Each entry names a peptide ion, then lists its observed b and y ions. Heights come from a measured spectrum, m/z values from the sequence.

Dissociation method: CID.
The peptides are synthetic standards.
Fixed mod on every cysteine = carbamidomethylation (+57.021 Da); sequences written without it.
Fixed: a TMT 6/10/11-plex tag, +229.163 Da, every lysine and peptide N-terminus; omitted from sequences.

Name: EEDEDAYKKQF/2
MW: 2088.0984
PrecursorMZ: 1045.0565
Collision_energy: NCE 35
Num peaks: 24
359.213 4 b1
488.255 7 b2
603.282 43 b3
621.884 35 y6(2+)
651.403 12 y3
679.398 8 y7(2+)
719.859 3 b8(2+)
732.325 9 b4
743.919 21 y8(2+)
801.432 13 y9(2+)
847.352 100 b5
865.954 17 y10(2+)
898.488 40 b9(2+)
918.389 10 b6
962.517 35 b10(2+)
1008.661 14 y4
1081.452 7 b7
1171.724 12 y5
1242.761 83 y6
1357.788 12 y7
1438.710 7 b8
1486.831 28 y8
1601.858 6 y9
1730.900 4 y10

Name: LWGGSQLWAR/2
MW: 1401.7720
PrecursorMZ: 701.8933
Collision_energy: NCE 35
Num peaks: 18
246.156 1 y2
343.254 44 b1
432.235 5 y3
529.334 18 b2
530.770 4 y9(2+)
545.319 4 y4
586.355 10 b3
643.377 9 b4
673.378 6 y5
730.409 6 b5
760.410 3 y6
817.432 11 y7
858.467 30 b6
874.453 61 y8
971.551 44 b7
1060.532 100 y9
1157.630 13 b8
1228.668 16 b9

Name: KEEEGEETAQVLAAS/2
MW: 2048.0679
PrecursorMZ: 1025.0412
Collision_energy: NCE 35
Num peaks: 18
587.428 1 b1
645.335 4 b7(2+)
695.859 3 b8(2+)
716.471 1 b2
795.407 57 b10(2+)
844.941 67 b11(2+)
845.513 40 b3
901.483 88 b12(2+)
937.001 100 b13(2+)
972.520 53 b14(2+)
974.556 4 b4
1160.620 2 b6
1289.662 3 b7
1390.710 2 b8
1461.747 4 b9
1462.654 2 y14
1589.806 3 b10
1688.874 2 b11